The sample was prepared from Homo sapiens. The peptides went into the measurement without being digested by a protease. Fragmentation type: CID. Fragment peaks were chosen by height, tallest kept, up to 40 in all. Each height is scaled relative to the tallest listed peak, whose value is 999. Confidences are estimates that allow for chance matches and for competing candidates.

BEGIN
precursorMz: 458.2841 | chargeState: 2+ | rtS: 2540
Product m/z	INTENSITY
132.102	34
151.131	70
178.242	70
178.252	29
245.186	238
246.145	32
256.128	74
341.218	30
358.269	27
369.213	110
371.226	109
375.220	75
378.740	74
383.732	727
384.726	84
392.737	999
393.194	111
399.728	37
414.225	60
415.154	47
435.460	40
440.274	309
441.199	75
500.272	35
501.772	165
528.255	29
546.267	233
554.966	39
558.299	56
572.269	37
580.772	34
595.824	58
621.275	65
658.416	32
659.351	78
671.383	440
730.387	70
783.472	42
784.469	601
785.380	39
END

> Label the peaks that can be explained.
132.10	y1
245.19	y2
358.27	y3
658.42	y6
558.30	b5
671.38	b6
784.47	b7
392.74	b7(2+)
383.73	b7-H2O(2+)

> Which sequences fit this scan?
TRAQTLLL
ID confidence: 95%